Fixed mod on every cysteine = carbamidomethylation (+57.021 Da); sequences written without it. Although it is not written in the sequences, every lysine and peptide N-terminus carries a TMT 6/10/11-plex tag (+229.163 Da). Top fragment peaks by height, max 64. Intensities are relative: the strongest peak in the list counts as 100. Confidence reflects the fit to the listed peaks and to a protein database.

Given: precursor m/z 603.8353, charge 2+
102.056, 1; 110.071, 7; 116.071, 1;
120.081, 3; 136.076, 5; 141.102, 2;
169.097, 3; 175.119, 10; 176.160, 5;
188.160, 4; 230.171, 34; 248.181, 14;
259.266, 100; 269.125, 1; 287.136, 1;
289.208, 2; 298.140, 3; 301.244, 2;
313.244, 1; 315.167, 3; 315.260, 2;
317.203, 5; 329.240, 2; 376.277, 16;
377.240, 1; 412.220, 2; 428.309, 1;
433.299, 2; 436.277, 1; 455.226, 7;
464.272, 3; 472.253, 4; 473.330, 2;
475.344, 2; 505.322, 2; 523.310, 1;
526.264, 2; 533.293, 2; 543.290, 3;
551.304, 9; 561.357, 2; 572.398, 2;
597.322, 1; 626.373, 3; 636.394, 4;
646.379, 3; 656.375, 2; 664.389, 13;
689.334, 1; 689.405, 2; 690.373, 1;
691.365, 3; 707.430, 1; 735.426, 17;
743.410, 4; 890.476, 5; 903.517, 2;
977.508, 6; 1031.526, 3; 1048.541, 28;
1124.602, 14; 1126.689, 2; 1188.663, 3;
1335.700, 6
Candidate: SFSLAPAER
Est. probability: 0.50
Competing matches: SFSIAPAER (prob. 0.50)
These differ only by I and L, which have the same mass.
Precursor neutral mass: 1205.656 Da
Fragment assignments for the first candidate:
mz,ion
102.056,E immonium
120.081,F immonium
175.119,y1
230.171,cleaved tag
287.136,y2-NH3
289.208,a1
298.140,int PAE
317.203,b1
436.277,a2
455.226,y4-NH3
464.272,b2
472.253,y4
523.310,a3
526.264,y5-NH3
533.293,b3-H2O
543.290,y5
551.304,b3
636.394,a4
646.379,b4-H2O
656.375,y6
664.389,b4
707.430,a5
735.426,b5
743.410,y7
890.476,y8
903.517,b7

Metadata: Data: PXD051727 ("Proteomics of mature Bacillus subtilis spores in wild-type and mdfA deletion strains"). The material is from Bacillus subtilis PY79. The sample: strain: PY79; material: mature spores; extract: high pH reversed-phase peptide fraction; fraction: 4. Digestion was done with trypsin. Which instrument? Orbitrap Fusion.